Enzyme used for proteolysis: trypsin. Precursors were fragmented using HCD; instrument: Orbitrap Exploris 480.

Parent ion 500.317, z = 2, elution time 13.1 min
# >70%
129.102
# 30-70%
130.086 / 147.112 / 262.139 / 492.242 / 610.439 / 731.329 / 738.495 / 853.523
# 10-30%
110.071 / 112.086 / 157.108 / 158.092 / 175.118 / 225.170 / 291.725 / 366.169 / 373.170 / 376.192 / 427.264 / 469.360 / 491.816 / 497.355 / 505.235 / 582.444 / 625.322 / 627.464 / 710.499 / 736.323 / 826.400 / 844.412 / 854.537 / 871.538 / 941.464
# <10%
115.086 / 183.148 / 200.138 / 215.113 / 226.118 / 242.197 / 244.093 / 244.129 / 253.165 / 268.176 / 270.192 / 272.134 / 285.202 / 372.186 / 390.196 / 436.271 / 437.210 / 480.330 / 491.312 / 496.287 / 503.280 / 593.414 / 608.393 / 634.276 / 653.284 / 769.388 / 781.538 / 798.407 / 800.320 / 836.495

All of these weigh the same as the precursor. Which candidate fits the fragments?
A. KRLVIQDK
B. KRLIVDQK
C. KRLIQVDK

Option A. Count the b and y ions that match: 12 for A, 8 for B and 8 for C.

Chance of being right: 0.99
Fragment matches: 112.086 imm. R-NH3 | 129.102 y1-H2O | 130.086 y1-NH3 | 147.112 y1 | 244.129 y2-H2O | 262.139 y2 | 268.176 b2-NH3 | 285.202 b2 | 372.186 y3-H2O | 373.170 y3-NH3 | 390.196 y3 | 427.264 b7(2+) | 436.271 y7(2+) | 469.360 a4 | 480.330 b4-NH3 | 491.312 precursor-H2O(2+) | 497.355 b4 | 503.280 y4 | 582.444 a5 | 593.414 b5-NH3 | 610.439 b5 | 710.499 a6 | 738.495 b6 | 836.495 b7-NH3 | 853.523 b7 | 871.538 y7
Looks chimeric with: RLPEESGGR/2 at m/z 500.76, with 175.118 y1 | 270.192 b2 | 376.192 y4 | 496.287 b4 | 505.235 y5 | 634.276 y6 | 731.329 y7 | 826.400 b8 | 844.412 y8